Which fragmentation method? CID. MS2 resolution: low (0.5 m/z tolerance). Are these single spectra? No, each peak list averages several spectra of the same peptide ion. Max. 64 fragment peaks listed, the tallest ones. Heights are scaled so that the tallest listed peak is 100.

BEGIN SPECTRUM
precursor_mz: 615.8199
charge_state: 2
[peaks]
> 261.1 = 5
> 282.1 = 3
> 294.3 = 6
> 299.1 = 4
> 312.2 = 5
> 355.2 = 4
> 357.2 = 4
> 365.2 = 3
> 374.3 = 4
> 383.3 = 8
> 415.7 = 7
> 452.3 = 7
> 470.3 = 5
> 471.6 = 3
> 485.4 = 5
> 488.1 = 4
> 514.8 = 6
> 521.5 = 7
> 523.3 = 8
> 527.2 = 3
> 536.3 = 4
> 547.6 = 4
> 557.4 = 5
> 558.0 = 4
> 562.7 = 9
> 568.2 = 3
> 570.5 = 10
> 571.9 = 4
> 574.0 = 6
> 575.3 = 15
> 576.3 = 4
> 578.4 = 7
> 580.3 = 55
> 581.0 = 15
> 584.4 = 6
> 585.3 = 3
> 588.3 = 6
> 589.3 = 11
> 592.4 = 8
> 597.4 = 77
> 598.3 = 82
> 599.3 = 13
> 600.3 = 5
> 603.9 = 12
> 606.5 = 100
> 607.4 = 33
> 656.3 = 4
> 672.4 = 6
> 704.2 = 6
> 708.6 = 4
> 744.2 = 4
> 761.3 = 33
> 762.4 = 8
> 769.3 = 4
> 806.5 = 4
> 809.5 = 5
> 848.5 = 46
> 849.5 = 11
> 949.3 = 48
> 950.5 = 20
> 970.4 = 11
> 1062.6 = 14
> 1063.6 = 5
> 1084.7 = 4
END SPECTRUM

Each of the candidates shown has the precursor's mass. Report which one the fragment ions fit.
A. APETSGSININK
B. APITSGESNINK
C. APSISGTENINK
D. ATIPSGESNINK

Candidate B: APITSGESNINK. b and y ions matched in the spectrum: 7 for A, 17 for B, 7 for C and 14 for D.

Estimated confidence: high
Assigned peaks:
| m/z | ion |
|---|---|
| 261.1 | y2 |
| 282.1 | b3 |
| 355.2 | a4 |
| 357.2 | y3-NH3 |
| 365.2 | b4-H2O |
| 374.3 | y3 |
| 383.3 | b4 |
| 452.3 | b5-H2O |
| 527.2 | b6 |
| 575.3 | y5 |
| 576.3 | y5 iso1 |
| 580.3 | y11++ |
| 606.5 | p-H2O++ |
| 656.3 | b7 |
| 704.2 | y6 |
| 761.3 | y7 |
| 762.4 | y7 iso1 |
| 848.5 | y8 |
| 849.5 | y8 iso1 |
| 949.3 | y9 |
| 970.4 | b10 |
| 1062.6 | y10 |
| 1063.6 | y10 iso1 |
| 1084.7 | b11 |